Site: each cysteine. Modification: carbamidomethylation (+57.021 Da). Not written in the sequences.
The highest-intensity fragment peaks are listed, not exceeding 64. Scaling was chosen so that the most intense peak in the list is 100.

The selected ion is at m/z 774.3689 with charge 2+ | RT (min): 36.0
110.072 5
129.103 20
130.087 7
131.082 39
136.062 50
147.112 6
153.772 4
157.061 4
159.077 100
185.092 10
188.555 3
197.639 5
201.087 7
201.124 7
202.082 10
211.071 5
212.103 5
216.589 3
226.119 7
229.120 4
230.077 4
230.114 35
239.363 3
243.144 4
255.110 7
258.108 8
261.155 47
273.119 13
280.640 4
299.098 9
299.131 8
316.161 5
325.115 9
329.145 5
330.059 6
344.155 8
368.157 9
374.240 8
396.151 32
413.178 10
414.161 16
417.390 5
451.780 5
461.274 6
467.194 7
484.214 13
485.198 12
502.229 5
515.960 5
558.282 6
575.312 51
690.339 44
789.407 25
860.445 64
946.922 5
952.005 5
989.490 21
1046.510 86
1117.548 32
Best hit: SAASNAGEAVDNSINK
P(correct): 0.99
Could also be: none in contention
Elemental formula: C61H102N20O27; Calculated monoisotopic mass: 1546.7223 Da; Precursor error: +0.6 ppm; Bond coverage: 13 of 15; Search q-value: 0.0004; Neutral mass: 1546.723 Da; Order not shown by the fragments: S1-A2, S4-N5
Fragment ions:
| m/z | ion |
|---|---|
| 129.103 | y(1)-H2O |
| 130.087 | y(1)-NH3 |
| 131.082 | a(2) |
| 147.112 | y(1) |
| 159.077 | b(2) |
| 201.087 | internal EA |
| 201.124 | internal SI |
| 202.082 | internal SN |
| 212.103 | b(3)-H2O |
| 230.077 | internal DN |
| 230.114 | b(3) |
| 243.144 | y(2)-H2O |
| 255.110 | internal ASN-H2O |
| 258.108 | internal AGE |
| 261.155 | y(2) |
| 273.119 | internal ASN |
| 299.131 | b(4)-H2O |
| 329.145 | internal VDN |
| 344.155 | internal AASN |
| 374.240 | y(3) |
| 413.178 | b(5)-H2O |
| 414.161 | b(5)-NH3 |
| 461.274 | y(4) |
| 484.214 | b(6)-H2O |
| 485.198 | b(6)-NH3 |
| 502.229 | b(6) |
| 558.282 | y(5)-NH3 |
| 575.312 | y(5) |
| 690.339 | y(6) |
| 789.407 | y(7) |
| 860.445 | y(8) |
| 989.490 | y(9) |
| 1046.510 | y(10) |
| 1117.548 | y(11) |

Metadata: The peptides result from digestion with trypsin.